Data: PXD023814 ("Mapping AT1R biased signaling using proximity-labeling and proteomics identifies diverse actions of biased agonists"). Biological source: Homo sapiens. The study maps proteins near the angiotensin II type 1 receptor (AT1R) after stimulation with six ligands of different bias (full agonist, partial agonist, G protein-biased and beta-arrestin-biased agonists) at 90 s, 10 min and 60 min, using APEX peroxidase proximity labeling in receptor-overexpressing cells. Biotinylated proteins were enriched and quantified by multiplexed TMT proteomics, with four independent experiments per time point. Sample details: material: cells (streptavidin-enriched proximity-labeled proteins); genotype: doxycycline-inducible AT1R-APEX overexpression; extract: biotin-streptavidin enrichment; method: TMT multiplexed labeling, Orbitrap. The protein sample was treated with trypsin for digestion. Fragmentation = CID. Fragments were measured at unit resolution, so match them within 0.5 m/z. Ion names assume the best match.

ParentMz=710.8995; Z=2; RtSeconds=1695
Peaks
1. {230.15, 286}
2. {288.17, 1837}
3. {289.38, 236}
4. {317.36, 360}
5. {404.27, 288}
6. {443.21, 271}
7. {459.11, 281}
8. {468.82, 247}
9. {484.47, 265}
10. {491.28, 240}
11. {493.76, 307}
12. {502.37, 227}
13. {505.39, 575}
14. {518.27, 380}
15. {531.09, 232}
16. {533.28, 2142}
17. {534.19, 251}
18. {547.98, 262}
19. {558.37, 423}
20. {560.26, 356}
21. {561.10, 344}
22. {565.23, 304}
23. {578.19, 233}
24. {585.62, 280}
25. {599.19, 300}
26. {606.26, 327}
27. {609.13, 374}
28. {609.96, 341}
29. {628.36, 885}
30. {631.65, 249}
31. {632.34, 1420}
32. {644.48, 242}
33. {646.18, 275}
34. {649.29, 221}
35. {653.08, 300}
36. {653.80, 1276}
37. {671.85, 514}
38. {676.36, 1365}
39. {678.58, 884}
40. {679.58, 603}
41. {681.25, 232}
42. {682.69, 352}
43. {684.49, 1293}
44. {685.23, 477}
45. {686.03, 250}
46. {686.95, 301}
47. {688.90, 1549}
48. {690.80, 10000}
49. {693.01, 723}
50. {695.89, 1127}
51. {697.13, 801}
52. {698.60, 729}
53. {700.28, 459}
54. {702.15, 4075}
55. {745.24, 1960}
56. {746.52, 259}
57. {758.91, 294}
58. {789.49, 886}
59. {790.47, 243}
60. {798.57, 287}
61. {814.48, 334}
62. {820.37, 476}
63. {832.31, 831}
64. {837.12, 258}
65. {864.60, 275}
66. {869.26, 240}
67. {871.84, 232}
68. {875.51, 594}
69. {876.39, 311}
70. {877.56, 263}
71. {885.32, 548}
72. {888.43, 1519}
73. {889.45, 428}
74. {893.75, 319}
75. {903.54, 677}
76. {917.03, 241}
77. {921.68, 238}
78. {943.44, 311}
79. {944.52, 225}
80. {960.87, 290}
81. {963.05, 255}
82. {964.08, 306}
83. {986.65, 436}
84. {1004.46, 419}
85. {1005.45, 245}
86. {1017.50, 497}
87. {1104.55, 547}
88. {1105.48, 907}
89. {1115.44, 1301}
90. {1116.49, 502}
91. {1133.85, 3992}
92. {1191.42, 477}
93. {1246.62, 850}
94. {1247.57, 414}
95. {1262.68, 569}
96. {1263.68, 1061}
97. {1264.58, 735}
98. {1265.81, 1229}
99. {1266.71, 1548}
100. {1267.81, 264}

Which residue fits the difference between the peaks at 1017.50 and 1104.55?
The step is 87.05; serine (S) has residue mass 87.03 and matches it.

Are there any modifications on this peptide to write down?
Yes, modified as follows: a TMT 6/10/11-plex tag on the N-terminus.

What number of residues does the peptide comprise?
Residues: 11.

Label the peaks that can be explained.
288.17 → y2
518.27 → y4
676.36 → y6
789.49 → y7
888.43 → y8
1017.50 → y9
1104.55 → y10
404.27 → b2
533.28 → b3
632.34 → b4
832.31 → b6
903.54 → b7
1004.46 → b8
1246.62 → b10
814.48 → b6-H2O
875.51 → a7
702.15 → precursor-H2O++
534.19 → b3 M+1
790.47 → y7 M+1
889.45 → y8 M+1
1005.45 → b8 M+1
1247.57 → b10 M+1

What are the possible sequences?
[TMT6plex]-SSEVLSATELR (99%)

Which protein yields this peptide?
Kazrin (KAZN, Q674X7), residues 111 to 121.

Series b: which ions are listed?
b2, b3, b4, b6, b7, b8 and b10.

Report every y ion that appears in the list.
y2, y4, y6, y7, y8, y9 and y10.

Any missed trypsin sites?
None present.